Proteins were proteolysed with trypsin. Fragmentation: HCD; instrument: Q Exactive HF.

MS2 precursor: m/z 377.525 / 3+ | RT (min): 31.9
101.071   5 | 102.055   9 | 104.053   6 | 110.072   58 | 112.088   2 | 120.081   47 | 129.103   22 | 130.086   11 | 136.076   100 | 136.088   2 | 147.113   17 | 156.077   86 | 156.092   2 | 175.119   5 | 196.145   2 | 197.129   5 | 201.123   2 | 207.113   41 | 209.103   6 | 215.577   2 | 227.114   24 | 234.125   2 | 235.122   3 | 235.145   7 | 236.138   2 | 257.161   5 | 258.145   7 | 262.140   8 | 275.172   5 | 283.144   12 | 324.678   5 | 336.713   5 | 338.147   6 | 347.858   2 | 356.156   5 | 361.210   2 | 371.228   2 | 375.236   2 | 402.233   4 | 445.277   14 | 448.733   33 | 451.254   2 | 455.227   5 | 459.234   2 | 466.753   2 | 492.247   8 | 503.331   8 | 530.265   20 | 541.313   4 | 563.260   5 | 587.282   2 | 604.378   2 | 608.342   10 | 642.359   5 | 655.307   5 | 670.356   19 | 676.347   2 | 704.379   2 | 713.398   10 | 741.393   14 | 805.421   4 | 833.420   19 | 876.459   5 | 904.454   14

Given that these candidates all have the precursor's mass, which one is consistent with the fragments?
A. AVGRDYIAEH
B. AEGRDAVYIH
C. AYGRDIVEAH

The answer is C. Matched b and y ions by option: 4 for A, 2 for B and 9 for C.

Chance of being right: 99%
Assigned peaks: 136.076 = imm(Y), 156.077 = y1, 110.072 = imm(H), 207.113 = a2, 448.733 = y8²⁺, 227.114 = y2, 530.265 = y9²⁺, 904.454 = b8, 102.055 = imm(E), 209.103 = y2-H2O, 338.147 = y3-H2O, 563.260 = b5, 356.156 = y3, 876.459 = a8, 455.227 = y4, 112.088 = imm(R-NH3), 676.347 = b6